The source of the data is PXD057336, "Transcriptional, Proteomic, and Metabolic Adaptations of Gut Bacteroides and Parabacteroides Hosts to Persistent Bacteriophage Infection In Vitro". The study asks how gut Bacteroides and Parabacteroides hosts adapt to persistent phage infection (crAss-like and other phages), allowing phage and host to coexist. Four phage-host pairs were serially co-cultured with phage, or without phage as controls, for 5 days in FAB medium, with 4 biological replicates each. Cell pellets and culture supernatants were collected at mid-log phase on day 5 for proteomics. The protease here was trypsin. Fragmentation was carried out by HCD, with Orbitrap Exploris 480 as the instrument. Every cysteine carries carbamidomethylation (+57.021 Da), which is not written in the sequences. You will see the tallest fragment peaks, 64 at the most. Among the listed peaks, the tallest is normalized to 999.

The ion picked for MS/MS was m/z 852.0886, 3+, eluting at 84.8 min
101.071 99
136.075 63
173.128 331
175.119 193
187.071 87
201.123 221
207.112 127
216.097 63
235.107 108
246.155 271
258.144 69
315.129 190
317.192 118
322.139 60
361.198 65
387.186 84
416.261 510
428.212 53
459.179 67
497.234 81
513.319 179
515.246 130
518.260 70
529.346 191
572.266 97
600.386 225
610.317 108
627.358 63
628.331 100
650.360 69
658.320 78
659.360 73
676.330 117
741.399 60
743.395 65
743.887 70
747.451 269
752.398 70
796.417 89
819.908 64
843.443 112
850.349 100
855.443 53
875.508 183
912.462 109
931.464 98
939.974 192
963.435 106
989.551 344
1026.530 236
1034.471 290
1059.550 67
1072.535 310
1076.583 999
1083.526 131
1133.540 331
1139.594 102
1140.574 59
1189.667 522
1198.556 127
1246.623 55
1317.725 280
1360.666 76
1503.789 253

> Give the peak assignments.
{"175.119": "y1", "246.155": "y2", "317.192": "y3", "416.261": "y4", "513.319": "y5", "627.358": "y6", "741.399": "y7", "855.443": "y8", "912.462": "y9", "1083.526": "y11", "1198.556": "y12", "939.974": "y19^2", "235.107": "b2", "322.139": "b3", "676.330": "b7", "931.464": "y19-NH3^2", "658.320": "b7-H2O", "207.112": "a2", "136.075": "Y immonium"}

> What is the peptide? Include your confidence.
{"AYSPSGLPVGSLNLDGNGNNNPVAAR": "almost certain"}
Probable second peptide in the scan: TVGEQLSNQFAIGLAR, 2+, precursor 852.46. Ions: b2 201.123, b3 258.144, b4 387.186, b5 515.246, y5 529.346, y6 600.386, b6 628.331, y7 747.451, y8 875.508, y9 989.551, y10 1076.583, y11 1189.667, y12 1317.725, y14 1503.789